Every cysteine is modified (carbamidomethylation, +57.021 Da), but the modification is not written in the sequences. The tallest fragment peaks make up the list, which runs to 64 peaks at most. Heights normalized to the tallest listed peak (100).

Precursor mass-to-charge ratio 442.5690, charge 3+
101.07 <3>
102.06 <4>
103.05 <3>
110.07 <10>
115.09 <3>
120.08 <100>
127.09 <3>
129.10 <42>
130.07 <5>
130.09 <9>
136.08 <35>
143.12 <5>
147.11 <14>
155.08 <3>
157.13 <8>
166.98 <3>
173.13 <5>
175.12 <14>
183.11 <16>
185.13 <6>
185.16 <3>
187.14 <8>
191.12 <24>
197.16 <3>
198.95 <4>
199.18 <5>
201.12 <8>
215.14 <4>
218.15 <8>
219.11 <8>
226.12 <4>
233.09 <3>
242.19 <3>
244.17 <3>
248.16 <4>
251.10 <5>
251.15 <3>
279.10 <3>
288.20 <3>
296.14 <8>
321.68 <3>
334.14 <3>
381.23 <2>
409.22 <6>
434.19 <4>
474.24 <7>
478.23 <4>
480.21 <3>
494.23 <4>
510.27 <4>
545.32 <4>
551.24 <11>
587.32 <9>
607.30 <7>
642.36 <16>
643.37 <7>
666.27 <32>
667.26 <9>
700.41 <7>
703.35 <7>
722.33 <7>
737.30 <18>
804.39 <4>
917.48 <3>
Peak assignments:
129.10: y1-H2O
183.11: b2-H2O
147.11: y1
110.07: H immonium
130.09: y1-NH3
201.12: b2
218.15: y2
703.35: y6
409.22: b4
173.13: a2
102.06: E immonium
804.39: y7
478.23: y4
244.17: a3
917.48: y8
101.07: Q immonium
381.23: a4
Best match: ISAHLTPQMEAK - 99%
Modified residues: none | Theoretical neutral mass: 1324.6809 Da | Intensity explained: 25% | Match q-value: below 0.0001 | Measured neutral mass: 1324.685 Da | Order not shown by the fragments: I1-S2, A3-H4, P7-Q8, M9-E10

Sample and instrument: Sample source (organism): Arabidopsis thaliana. The study asks how heat stress changes the nuclear proteome of Arabidopsis seedlings. Nuclei were isolated from 15-day-old Col-0 seedlings at 22 °C, after 37 °C for 4 h or 24 h, and after 24 h recovery at 22 °C, with three biological replicates each, and analysed by label-free quantification. Recorded for this sample: strain: Col-0; material: seedling nuclei; time: 15-day-old seedlings; medium: MS medium with 1% sucrose; extract: nuclear protein extract. The proteins underwent trypsin digestion. Instrument | Q Exactive Plus.